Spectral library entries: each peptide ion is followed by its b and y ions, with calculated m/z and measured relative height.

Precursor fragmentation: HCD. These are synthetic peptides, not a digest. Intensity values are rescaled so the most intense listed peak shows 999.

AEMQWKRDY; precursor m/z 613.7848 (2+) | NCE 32
182.081	40	y1
201.087	759	b2
297.108	20	y2
332.127	120	b3
384.195	40	y5^2+
448.225	80	y6^2+
453.209	370	y3
460.186	80	b4
465.734	50	b7^2+
513.745	549	y7^2+
523.248	120	b8^2+
578.266	170	y8^2+
581.304	500	y4
646.265	30	b5
767.383	999	y5
895.442	509	y6
930.461	10	b7
1026.483	490	y7
1045.488	10	b8
1155.525	30	y8

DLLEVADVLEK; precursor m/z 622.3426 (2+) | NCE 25
147.113	50	y1
229.118	999	b2
276.155	80	y2
342.202	480	b3
389.239	90	y3
471.245	350	b4
488.308	70	y4
508.287	310	y9^2+
570.313	110	b5
603.335	170	y5
641.350	40	b6
674.372	709	y6
756.377	30	b7
773.440	869	y7
855.446	30	b8
902.483	979	y8
968.530	10	b9
1015.567	440	y9

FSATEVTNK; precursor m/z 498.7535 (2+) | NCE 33
147.113	999	y1
235.108	410	b2
261.156	390	y2
346.185	110	y6^2+
362.203	689	y3
461.272	450	y4
590.314	440	y5
691.362	460	y6
762.399	799	y7
849.431	669	y8

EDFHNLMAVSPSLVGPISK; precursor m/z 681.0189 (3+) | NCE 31
147.113	110	y1
234.145	210	y2
378.669	90	b6^2+
444.282	200	y4
449.274	679	y9^2+
479.708	130	b8^2+
492.790	150	y10^2+
501.303	939	y5
529.204	60	b4
572.758	70	b10^2+
600.372	749	y6
643.247	230	b5
713.456	430	y7
756.331	529	b6
800.488	559	y8
887.372	420	b7
897.540	999	y9
958.409	829	b8
984.572	440	y10
1057.477	260	b9
1144.509	140	b10

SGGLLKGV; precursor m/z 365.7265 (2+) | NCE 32
118.086	90	y1
145.061	769	b2
175.108	90	y2
202.082	370	b3
265.189	70	y5^2+
303.203	999	y3
315.166	100	b4
416.287	669	y4
529.371	80	y5
586.392	180	y6
613.367	20	b7
643.414	180	y7

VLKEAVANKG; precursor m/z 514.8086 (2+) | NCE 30
204.134	150	y2
213.160	220	b2
318.177	120	y3
341.255	50	b3
389.214	150	y4
408.732	999	y8^2+
465.274	400	y9^2+
470.297	160	b4
477.293	50	b9^2+
488.283	140	y5
541.334	120	b5
559.320	230	y6
640.403	100	b6
688.362	490	y7
711.440	90	b7
816.457	559	y8

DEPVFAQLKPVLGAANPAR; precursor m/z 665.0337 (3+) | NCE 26
175.119	29	y1
245.077	529	b2
342.130	206	b3
343.209	147	y3
385.219	118	y8^2+
441.198	176	b4
457.252	147	y4
483.280	352	y10^2+
528.289	176	y5
547.327	264	y11^2+
588.266	88	b5
599.326	147	y6
603.870	88	y12^2+
656.347	676	y7
659.304	59	b6
667.899	176	y13^2+
703.417	500	y14^2+
769.432	206	y8
776.952	999	y15^2+
787.362	29	b7
826.486	206	y16^2+
868.500	29	y9
875.012	999	y17^2+
900.446	88	b8
965.553	264	y10
1093.648	29	y11